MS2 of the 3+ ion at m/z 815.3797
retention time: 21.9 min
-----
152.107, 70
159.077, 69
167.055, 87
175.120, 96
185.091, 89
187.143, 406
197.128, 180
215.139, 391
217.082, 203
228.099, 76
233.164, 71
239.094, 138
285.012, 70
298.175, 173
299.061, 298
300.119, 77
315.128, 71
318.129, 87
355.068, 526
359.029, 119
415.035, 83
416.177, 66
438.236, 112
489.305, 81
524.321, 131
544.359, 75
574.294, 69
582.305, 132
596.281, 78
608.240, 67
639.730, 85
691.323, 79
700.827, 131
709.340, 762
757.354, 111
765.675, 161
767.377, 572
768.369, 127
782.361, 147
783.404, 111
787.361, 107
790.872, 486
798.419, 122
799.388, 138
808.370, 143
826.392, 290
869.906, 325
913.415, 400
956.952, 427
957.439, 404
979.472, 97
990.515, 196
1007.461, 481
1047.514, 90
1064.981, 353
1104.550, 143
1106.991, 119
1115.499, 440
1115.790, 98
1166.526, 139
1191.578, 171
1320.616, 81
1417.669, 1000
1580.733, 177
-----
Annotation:
1417.67: y12
709.34: y12++
790.87: y13++
1007.46: y18++
1115.50: y20++
187.14: a2
913.42: y16++
215.14: b2
1064.98: y19++
869.91: y15++
826.39: y14++
217.08: int. TD
197.13: b2-H2O
1580.73: y13
298.18: b3-H2O
1191.58: y10
782.36: y13-NH3++
1104.55: y9
700.83: y12-NH3++
1106.99: y20-NH3++
1047.51: y8
318.13: int. TTD
1320.62: y11
300.12: int. TTD-H2O
544.36: y4
159.08: int. SA
Potential peptides:
1) LTTDTSSSAYPESGMNEELRQK [99%]
Molecular formula: C100H162N28O41S
Monoisotopic mass: 2443.1173 Da
Share of listed intensity explained: 56%
Bond coverage: 13 of 21
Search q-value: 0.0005
Observed mass: 2443.117 Da
Residues the ladder does not order: L1-T2, T5-S6, M15-E18, L19-K22

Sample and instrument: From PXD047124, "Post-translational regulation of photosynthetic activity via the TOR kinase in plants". Sample: Nicotiana benthamiana. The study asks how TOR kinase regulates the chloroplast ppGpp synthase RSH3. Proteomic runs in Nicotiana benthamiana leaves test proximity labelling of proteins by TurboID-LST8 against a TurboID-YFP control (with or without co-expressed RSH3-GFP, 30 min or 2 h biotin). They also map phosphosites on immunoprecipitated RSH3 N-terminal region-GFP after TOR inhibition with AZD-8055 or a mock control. The digesting enzyme was trypsin. Fragmentation by HCD; spectra measured on Q Exactive.